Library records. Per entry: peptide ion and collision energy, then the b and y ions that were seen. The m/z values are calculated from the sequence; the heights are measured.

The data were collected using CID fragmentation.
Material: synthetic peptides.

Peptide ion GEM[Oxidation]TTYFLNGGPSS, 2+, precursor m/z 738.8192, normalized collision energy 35
{290.135, 4} y3
{334.107, 2} b3
{347.156, 1} y4
{404.178, 6} y5
{435.154, 4} b4
{518.221, 41} y6
{536.202, 8} b5
{631.305, 43} y7
{699.265, 54} b6
{778.373, 100} y8
{846.334, 32} b7
{941.436, 36} y9
{959.418, 33} b8
{1042.484, 9} y10
{1073.461, 11} b9
{1130.482, 1} b10
{1143.532, 4} y11
{1187.504, 3} b11
{1284.557, 1} b12
{1290.567, 1} y12
{1371.589, 1} b13
{1419.610, 1} y13

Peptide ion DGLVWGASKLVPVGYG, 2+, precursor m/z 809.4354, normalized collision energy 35
{239.103, 1} y2
{286.140, 2} b3
{296.124, 2} y3
{385.208, 1} b4
{395.193, 1} y4
{457.740, 1} b9²⁺
{492.245, 70} y5
{514.282, 1} b10²⁺
{524.295, 2} y11²⁺
{563.816, 2} b11²⁺
{571.287, 3} b5
{591.314, 9} y6
{612.343, 4} b12²⁺
{617.335, 3} y12²⁺
{628.309, 2} b6
{690.388, 4} b14²⁺
{699.346, 3} b7
{704.398, 4} y7
{723.411, 14} y14²⁺
{771.919, 52} b15²⁺
{786.378, 11} b8
{832.493, 2} y8
{914.473, 3} b9
{919.525, 4} y9
{990.562, 2} y10
{1027.557, 10} b10
{1047.583, 4} y11
{1126.625, 100} b11
{1223.678, 1} b12
{1233.663, 4} y12
{1322.747, 3} b13
{1332.731, 1} y13
{1379.768, 1} b14
{1445.815, 5} y14

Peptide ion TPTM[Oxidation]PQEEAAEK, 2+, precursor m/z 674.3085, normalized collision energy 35
{199.108, 1} b2
{276.155, 2} y2
{300.155, 2} b3
{338.661, 1} y6²⁺
{347.193, 4} y3
{418.230, 6} y4
{447.191, 16} b4
{451.217, 11} y8²⁺
{524.734, 4} y9²⁺
{547.272, 4} y5
{575.258, 13} y10²⁺
{623.785, 29} y11²⁺
{676.315, 1} y6
{801.345, 2} b7
{804.373, 2} y7
{901.426, 100} y8
{930.387, 3} b8
{1001.424, 2} b9
{1048.462, 8} y9
{1072.462, 2} b10
{1149.509, 9} y10
{1201.504, 3} b11
{1246.562, 1} y11

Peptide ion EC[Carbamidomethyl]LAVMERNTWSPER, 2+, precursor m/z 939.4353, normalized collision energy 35
{290.081, 3} b2
{304.162, 1} y2
{401.214, 9} y3
{403.165, 3} b3
{445.212, 1} y7²⁺
{474.202, 5} b4
{488.246, 12} y4
{495.231, 1} b8²⁺
{523.262, 21} y8²⁺
{552.252, 1} b9²⁺
{573.270, 2} b5
{587.784, 2} y9²⁺
{602.776, 1} b10²⁺
{653.304, 5} y10²⁺
{674.326, 10} y5
{702.838, 3} y11²⁺
{704.311, 2} b6
{738.357, 7} y12²⁺
{739.332, 1} b12²⁺
{775.373, 13} y6
{794.899, 12} y13²⁺
{833.353, 3} b7
{874.914, 100} y14²⁺
{889.416, 21} y7
{989.454, 9} b8
{1045.517, 11} y8
{1103.497, 5} b9
{1174.560, 1} y9
{1204.545, 5} b10
{1305.600, 2} y10
{1390.624, 13} b11
{1404.669, 1} y11
{1475.706, 1} y12
{1477.656, 20} b12
{1574.709, 2} b13
{1703.752, 25} b14

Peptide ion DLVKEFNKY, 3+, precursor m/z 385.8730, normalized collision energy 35
{182.081, 3} y1
{212.613, 1} y3²⁺
{229.118, 17} b2
{286.147, 2} y4²⁺
{293.166, 1} b5²⁺
{310.176, 3} y2
{328.187, 3} b3
{350.669, 2} y5²⁺
{414.716, 12} y6²⁺
{424.219, 3} y3
{456.282, 1} b4
{464.250, 100} y7²⁺
{487.769, 2} b8²⁺
{571.287, 1} y4
{585.324, 1} b5
{700.330, 1} y5
{732.393, 1} b6
{828.425, 1} y6
{846.436, 1} b7

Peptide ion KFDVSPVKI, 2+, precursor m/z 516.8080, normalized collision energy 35
{260.197, 21} y2
{272.179, 1} y5²⁺
{276.171, 4} b2
{289.153, 1} b5²⁺
{337.679, 1} b6²⁺
{359.265, 1} y3
{379.226, 1} y7²⁺
{387.213, 1} b7²⁺
{391.198, 11} b3
{451.261, 5} b8²⁺
{456.318, 11} y4
{490.266, 11} b4
{543.350, 14} y5
{577.298, 8} b5
{642.419, 15} y6
{674.351, 2} b6
{757.445, 27} y7
{773.419, 100} b7
{901.514, 12} b8
{904.514, 46} y8

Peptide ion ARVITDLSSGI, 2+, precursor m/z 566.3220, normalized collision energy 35
{189.123, 15} y2
{228.146, 4} b2
{271.176, 1} b5²⁺
{276.155, 19} y3
{327.214, 7} b3
{363.187, 31} y4
{385.232, 4} b7²⁺
{428.748, 6} b8²⁺
{440.298, 32} b4
{472.264, 11} b9²⁺
{476.271, 16} y5
{500.775, 82} b10²⁺
{530.803, 11} y10²⁺
{541.346, 17} b5
{591.298, 12} y6
{656.373, 14} b6
{692.346, 24} y7
{769.457, 71} b7
{805.430, 5} y8
{856.489, 55} b8
{904.499, 100} y9
{943.521, 40} b9
{1000.542, 32} b10

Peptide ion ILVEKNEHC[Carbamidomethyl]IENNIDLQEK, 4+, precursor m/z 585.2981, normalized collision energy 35
{202.611, 1} y3²⁺
{227.175, 1} b2
{259.153, 1} y4²⁺
{276.155, 1} y2
{292.194, 1} b5²⁺
{316.666, 1} y5²⁺
{321.847, 1} b8³⁺
{326.244, 1} b3
{349.216, 1} b6²⁺
{373.208, 3} y6²⁺
{375.190, 1} b9³⁺
{404.214, 2} y3
{413.737, 1} b7²⁺
{430.230, 1} y7²⁺
{455.286, 1} b4
{455.899, 1} b11³⁺
{482.267, 1} b8²⁺
{487.251, 1} y8²⁺
{493.914, 1} b12³⁺
{504.909, 1} y12³⁺
{517.298, 7} y4
{547.923, 1} y13³⁺
{562.282, 1} b9²⁺
{607.965, 4} b15³⁺
{608.314, 4} y10²⁺
{618.824, 1} b10²⁺
{628.635, 1} y15³⁺
{632.325, 78} y5
{683.345, 2} b11²⁺
{688.330, 1} y11²⁺
{688.346, 1} b17³⁺
{697.424, 1} b6
{704.672, 1} y17³⁺
{731.360, 1} b18³⁺
{740.367, 4} b12²⁺
{742.367, 1} y18³⁺
{745.409, 4} y6
{797.388, 100} b13²⁺
{821.380, 1} y13²⁺
{826.467, 1} b7
{853.930, 2} b14²⁺
{859.452, 1} y7
{878.402, 1} y14²⁺
{911.444, 1} b15²⁺
{942.449, 1} y15²⁺
{963.526, 1} b8
{967.986, 1} b16²⁺
{973.495, 1} y8
{1006.971, 1} y16²⁺
{1056.505, 1} y17²⁺
{1102.537, 1} y9
{1236.641, 1} b10

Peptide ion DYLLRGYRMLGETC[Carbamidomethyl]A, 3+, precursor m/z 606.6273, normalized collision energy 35
{250.086, 6} y2
{279.098, 3} b2
{331.187, 1} b5²⁺
{351.133, 7} y3
{392.182, 2} b3
{441.229, 1} b7²⁺
{469.215, 2} y8²⁺
{480.176, 1} y4
{505.266, 3} b4
{519.280, 6} b8²⁺
{537.197, 5} y5
{550.747, 5} y9²⁺
{579.258, 9} y10²⁺
{584.800, 6} b9²⁺
{641.342, 15} b10²⁺
{650.281, 2} y6
{657.308, 3} y11²⁺
{661.367, 2} b5
{669.853, 4} b11²⁺
{713.850, 7} y12²⁺
{734.374, 27} b12²⁺
{770.392, 14} y13²⁺
{781.322, 3} y7
{784.898, 75} b13²⁺
{864.913, 100} b14²⁺
{881.452, 1} b7
{937.423, 1} y8
{1037.553, 1} b8
{1100.486, 1} y9
{1157.508, 1} y10
{1281.677, 1} b10